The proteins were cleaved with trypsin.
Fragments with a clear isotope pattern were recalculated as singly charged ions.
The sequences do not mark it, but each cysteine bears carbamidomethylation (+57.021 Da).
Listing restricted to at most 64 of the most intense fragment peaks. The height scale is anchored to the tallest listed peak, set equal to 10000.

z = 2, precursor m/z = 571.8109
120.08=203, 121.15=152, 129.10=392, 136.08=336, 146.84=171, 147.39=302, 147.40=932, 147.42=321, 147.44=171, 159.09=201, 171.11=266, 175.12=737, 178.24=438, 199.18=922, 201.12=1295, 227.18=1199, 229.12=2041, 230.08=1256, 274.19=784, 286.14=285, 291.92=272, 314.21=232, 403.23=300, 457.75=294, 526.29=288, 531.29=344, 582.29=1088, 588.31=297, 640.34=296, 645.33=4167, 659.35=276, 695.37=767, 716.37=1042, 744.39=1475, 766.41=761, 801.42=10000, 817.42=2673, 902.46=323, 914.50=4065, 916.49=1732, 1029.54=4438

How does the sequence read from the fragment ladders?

In neutral form, the 2+ precursor at m/z 571.8109 has a mass of 1141.607 Da.

Starting from water plus a proton (19.018), the y series reads from the C-terminus:
y1 175.12: +156.10 = R
y2 274.19: +99.07 = V
y3 403.23: +129.04 = E
y4 531.29: +128.06 = Q
y5 645.33: +114.04 = N
y6 744.39: +99.06 = V
y7 801.42: +57.03 = G
y8 914.50: +113.08 = L/I
y9 1029.54: +115.04 = D
Spacing between the final y ion and MH+: 113.07 = L/I

Peptide match IDIGVNQEVR; calc. mass 1141.609 Da. The masses do not tell L from I, so that choice is not read from the ladders.

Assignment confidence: 99%
Matched peaks: internal-IG at 171.11, y1 at 175.12, a2 at 201.12, b2 at 229.12, y2 at 274.19, internal-DIG at 286.14, a3 at 314.21, y3 at 403.23, y8^2+ at 457.75, y4 at 531.29, y5 at 645.33, y6 at 744.39, y7 at 801.42, y8 at 914.50, y9 at 1029.54